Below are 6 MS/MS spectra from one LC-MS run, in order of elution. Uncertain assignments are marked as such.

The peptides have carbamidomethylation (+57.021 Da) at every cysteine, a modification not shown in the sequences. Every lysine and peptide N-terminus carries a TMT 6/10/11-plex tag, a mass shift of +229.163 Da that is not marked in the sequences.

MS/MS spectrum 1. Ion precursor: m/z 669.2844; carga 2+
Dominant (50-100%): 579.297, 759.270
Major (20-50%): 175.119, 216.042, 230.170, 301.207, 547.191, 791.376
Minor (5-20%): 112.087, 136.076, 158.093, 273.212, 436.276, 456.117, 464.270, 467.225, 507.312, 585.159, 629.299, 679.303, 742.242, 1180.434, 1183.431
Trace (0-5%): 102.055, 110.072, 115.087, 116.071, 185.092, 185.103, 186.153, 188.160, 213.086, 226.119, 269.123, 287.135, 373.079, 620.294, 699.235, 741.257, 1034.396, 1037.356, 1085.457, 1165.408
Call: AYDPDY[Phospho]ER (prob. 99%)
Modified residues: phosphorylation on Y6 | Error: +0.2 ppm | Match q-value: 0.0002 | Order taken from the database: P4-D5, Y6-E7
Fragment ions:
mz,ion
102.055,Imm-E
112.087,Imm-R-NH3
136.076,Imm-Y
158.093,y1-NH3
175.119,y1
185.092,DP-CO internal
213.086,DP internal
216.042,Imm-Y(ph)
230.170,cleaved tag
273.212,a1
287.135,y2-NH3
301.207,b1
373.079,Y[Phospho]E internal
436.276,a2
456.117,PDY[Phospho] internal
464.270,b2
547.191,y3
579.297,b3
585.159,PDY[Phospho]E internal
620.294,p-H3PO4^2
741.257,y5-H2O
742.242,y5-NH3
759.270,y5
791.376,b5
1037.356,y7

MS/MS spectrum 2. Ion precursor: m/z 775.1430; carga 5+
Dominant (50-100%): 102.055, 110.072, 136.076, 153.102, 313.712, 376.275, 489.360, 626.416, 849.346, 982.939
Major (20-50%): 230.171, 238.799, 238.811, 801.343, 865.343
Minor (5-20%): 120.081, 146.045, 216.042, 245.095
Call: no confident match

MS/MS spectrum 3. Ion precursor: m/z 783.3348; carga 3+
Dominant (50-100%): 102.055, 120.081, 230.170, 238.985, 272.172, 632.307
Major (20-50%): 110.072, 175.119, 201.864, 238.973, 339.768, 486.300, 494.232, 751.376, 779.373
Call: no reliable match

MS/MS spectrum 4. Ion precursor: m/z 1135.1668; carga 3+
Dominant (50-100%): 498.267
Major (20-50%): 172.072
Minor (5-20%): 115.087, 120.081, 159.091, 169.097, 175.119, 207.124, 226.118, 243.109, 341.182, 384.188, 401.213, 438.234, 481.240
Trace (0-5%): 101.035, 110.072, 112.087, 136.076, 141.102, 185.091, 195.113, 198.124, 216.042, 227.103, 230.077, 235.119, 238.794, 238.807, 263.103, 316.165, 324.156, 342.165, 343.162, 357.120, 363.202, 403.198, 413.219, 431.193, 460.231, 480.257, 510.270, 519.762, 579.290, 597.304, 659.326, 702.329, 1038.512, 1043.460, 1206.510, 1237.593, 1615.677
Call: no peptide assigned

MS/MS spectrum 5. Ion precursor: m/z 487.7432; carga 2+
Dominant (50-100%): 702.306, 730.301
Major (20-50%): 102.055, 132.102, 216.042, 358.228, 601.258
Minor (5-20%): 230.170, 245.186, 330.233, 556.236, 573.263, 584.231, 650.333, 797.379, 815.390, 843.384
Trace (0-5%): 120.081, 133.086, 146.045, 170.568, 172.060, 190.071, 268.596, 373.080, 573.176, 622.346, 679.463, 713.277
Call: unassigned

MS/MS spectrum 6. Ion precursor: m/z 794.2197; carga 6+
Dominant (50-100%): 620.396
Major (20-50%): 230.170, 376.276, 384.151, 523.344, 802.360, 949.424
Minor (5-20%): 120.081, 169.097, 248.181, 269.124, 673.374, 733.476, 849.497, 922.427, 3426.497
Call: unassigned

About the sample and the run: The biological material was derived from Homo sapiens. The study examines tyrosine kinase signaling networks downstream of HER2 inhibition in HER2-positive breast cancer cells, using a HER2-targeting DARPin, to look for a common adaptive response program. Phosphotyrosine peptides were enriched and quantified label-free by LC-MS. Conditions of this sample: material: epithelial cells; health: HER2-positive breast cancer; extract: phosphotyrosine immunoprecipitation and IMAC phosphopeptide enrichment. Protein cleavage by trypsin. Precursors were fragmented using HCD; instrument: Q Exactive.